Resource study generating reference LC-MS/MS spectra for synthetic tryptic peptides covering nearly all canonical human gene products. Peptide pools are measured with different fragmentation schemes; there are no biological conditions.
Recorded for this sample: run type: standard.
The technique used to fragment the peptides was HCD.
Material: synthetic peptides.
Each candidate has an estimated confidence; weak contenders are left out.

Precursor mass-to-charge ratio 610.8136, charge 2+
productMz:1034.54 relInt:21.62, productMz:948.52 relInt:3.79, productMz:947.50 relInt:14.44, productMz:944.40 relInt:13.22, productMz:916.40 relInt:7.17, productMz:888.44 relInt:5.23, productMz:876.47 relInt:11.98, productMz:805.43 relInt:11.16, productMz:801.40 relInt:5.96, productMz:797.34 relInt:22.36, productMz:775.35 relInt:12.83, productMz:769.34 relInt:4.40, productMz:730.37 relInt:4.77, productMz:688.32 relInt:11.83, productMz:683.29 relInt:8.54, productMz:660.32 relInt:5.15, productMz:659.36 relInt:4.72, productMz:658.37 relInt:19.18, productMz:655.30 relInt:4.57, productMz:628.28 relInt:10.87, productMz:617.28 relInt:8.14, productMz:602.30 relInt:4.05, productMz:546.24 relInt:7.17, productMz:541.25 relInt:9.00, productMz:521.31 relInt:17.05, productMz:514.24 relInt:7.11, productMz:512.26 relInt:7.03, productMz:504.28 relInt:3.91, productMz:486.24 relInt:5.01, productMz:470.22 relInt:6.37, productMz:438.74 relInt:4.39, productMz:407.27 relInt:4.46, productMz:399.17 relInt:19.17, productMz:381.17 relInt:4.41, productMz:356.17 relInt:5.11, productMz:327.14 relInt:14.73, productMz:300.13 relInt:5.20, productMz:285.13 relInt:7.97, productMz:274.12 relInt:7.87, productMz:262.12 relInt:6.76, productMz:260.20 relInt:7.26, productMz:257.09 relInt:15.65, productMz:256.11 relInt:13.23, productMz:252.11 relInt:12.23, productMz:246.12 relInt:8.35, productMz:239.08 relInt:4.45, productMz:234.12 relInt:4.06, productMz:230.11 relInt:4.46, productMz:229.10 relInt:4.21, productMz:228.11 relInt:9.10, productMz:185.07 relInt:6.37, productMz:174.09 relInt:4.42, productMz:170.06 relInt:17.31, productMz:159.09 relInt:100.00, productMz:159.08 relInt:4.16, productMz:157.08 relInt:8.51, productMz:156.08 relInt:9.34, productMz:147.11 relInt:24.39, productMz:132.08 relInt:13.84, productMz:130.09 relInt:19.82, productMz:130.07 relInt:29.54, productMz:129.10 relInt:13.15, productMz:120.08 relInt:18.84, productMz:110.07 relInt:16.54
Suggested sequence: WSAAFHNFIK, 99%
Mods: none
Calculated mass: 1219.6138 Da
Mass error: -1.0 ppm
Share of listed intensity explained: 65%
Precursor neutral mass: 1219.613 Da
Order not fixed by the main ion series: none
Ion assignments: imm(W) (159.09), y1 (147.11), b7-NH3 (797.34), y9 (1034.54), y1-NH3 (130.09), y5 (658.37), b7-NH3^2 (399.17), imm(F) (120.08), y4 (521.31), imm(H) (110.07), b3-H2O (327.14), y8 (947.50), b2-H2O (256.11), b8-NH3 (944.40), y1-H2O (129.10), HN internal (252.11), y7 (876.47), y6 (805.43), a2 (246.12), FH internal (285.13), b2 (274.12), y2 (260.20), FHNF internal (546.24), HNFI internal (512.26), NF internal (262.12), AFH internal (356.17), SAA internal (230.11), y3 (407.27), y7^2 (438.74), SA internal (159.08), NF-CO internal (234.12), precursor-NH3^2 (602.30), y4-NH3 (504.28)